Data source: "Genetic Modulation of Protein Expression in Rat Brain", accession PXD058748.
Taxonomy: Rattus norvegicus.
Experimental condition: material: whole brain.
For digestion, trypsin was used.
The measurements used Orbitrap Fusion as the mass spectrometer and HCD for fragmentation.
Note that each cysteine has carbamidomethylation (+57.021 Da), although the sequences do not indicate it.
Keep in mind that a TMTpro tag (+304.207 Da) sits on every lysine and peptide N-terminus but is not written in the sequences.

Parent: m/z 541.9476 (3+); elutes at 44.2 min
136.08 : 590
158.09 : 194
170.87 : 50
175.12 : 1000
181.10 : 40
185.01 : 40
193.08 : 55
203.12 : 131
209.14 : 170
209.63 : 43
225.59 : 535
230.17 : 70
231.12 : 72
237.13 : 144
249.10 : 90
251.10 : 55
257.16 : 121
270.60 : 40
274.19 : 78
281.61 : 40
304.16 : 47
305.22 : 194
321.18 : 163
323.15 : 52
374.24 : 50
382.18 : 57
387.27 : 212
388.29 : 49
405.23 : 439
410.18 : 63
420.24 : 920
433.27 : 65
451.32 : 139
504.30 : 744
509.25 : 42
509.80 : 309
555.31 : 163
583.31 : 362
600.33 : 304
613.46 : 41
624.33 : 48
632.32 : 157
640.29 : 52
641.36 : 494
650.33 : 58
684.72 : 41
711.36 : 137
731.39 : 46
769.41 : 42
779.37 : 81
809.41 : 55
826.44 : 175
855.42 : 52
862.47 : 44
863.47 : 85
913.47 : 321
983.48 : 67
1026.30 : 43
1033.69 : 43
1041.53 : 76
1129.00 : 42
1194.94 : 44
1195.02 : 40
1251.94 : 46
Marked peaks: y1 (175.12), b1 (420.24), y4 (504.30), Imm-Y (136.08), y5 (641.36), y3 (405.23), b2 (583.31), y8 (913.47), tag ion (305.22), y1-NH3 (158.09), y7 (826.44), HV-CO internal (209.14), a2 (555.31), y5++ (321.18), HV internal (237.13), b3 (711.36), VM-CO internal (203.12), y2-NH3 (257.16), y2 (274.19), y9 (1041.53), VM internal (231.12), b6 (983.48), SGQH internal (410.18), y7-NH3 (809.41), b5 (855.42), GQH internal (323.15), y5-NH3 (624.33), y6 (769.41)
Assignment: DYQSGQHVMVR
Confidence: 0.99
Elemental formula: C63[13C]7H111N19[15N]2O21S | Calculated mass: 1622.8160 Da | Mass error: +3.1 ppm | Explained intensity: 69% | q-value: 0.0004 | Protein match: Vesicle-fusing ATPase (Nsf, Q9QUL6) | Protein's organism: Rattus norvegicus | Precursor neutral mass: 1622.821 Da | Order taken from the database: none